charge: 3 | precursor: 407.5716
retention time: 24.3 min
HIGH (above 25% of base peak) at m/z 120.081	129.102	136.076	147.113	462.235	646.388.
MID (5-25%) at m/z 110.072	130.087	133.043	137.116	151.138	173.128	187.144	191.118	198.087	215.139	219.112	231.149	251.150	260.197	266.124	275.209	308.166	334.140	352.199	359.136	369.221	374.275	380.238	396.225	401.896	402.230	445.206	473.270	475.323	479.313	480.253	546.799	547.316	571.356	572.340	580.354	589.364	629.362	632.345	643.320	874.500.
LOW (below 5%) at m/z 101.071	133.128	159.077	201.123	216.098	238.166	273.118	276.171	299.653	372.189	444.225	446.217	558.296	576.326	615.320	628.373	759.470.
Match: KFADIGNTVKK
Reliability: 99%
Lower-ranked matches: none close
PTMs: none | Monoisotopic mass: 1219.6925 Da | Precursor mass error: +0.4 ppm | Share of listed intensity explained: 71% | Bonds covered: 10 of 10 | Protein's organism: Homo sapiens | Precursor neutral mass: 1219.693 Da | Order taken from the database: none
Peak annotations:
m/z 120.081: Imm-F
m/z 129.102: y1-H2O
m/z 130.087: y1-NH3
m/z 147.113: y1
m/z 173.128: int(TV-CO)
m/z 191.118: int(FA-CO)
m/z 198.087: int(NT-H2O)
m/z 201.123: int(TV)
m/z 216.098: int(NT)
m/z 219.112: int(FA)
m/z 238.166: y4²⁺
m/z 273.118: int(GNT)
m/z 275.209: y2
m/z 276.171: b2
m/z 308.166: b6-NH3²⁺
m/z 334.140: int(FAD)
m/z 372.189: int(GNTV)
m/z 374.275: y3
m/z 380.238: y7²⁺
m/z 401.896: prec-NH3³⁺
m/z 402.230: prec-NH3³⁺ M+1
m/z 444.225: b4-H2O
m/z 445.206: b4-NH3
m/z 462.235: b4
m/z 473.270: y9²⁺
m/z 475.323: y4
m/z 546.799: y10²⁺
m/z 558.296: b5-NH3
m/z 571.356: y5-H2O
m/z 572.340: y5-NH3
m/z 589.364: y5
m/z 615.320: b6-NH3
m/z 628.373: y6-H2O
m/z 629.362: y6-NH3
m/z 632.345: b6
m/z 646.388: y6
m/z 759.470: y7
m/z 874.500: y8

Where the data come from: The origin of the sample is Homo sapiens. Conditions of this sample: extract: whole proteome; method: triplex SILAC (light/medium/heavy), basic reversed-phase fractionation, Q Exactive; silac mix: light DMSO, medium lenalidomide 1 uM, heavy lenalidomide 10 uM; fraction: 02. Proteins were subjected to digestion with trypsin. Method used for fragmentation: HCD.